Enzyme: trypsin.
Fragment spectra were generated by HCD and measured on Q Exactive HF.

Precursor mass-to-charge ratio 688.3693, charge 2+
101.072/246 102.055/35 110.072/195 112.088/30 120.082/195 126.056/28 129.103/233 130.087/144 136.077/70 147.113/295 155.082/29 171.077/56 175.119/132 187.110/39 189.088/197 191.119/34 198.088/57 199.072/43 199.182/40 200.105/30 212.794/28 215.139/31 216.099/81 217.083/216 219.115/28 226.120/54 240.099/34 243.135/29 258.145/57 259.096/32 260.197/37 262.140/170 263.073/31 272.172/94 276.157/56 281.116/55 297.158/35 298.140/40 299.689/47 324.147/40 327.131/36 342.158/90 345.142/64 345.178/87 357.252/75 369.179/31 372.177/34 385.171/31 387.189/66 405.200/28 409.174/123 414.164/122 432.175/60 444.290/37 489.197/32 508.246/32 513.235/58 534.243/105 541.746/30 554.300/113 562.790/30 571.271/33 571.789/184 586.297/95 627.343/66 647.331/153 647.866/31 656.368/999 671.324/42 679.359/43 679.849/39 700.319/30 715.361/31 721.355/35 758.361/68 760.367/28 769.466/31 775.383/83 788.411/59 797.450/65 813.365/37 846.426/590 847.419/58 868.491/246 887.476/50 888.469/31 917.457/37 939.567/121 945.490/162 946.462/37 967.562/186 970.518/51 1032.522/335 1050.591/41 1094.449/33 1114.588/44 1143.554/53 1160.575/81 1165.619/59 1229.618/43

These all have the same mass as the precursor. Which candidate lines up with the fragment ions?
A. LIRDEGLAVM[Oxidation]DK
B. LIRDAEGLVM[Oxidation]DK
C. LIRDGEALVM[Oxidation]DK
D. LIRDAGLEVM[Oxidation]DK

Answer: A
The matched b and y ions number 10 for A, 8 for B, 8 for C and 8 for D.

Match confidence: confident, 99%
Marked peaks:
* 102.055 = imm E
* 112.088 = imm R-NH3
* 129.103 = y_1-H2O
* 130.087 = y_1-NH3
* 147.113 = y_1
* 199.182 = a_2
* 262.140 = y_2
* 345.178 = y_3-CH4SO
* 409.174 = y_3
* 508.246 = y_4
* 627.343 = b_5
* 656.368 = parent-CH4SO 2+
* 679.359 = parent-H2O 2+
* 679.849 = parent-NH3 2+
* 797.450 = b_7
* 868.491 = b_8
* 939.567 = a_9
* 967.562 = b_9
* 1050.591 = b_10-CH4SO
* 1114.588 = b_10
* 1165.619 = b_11-CH4SO
* 1229.618 = b_11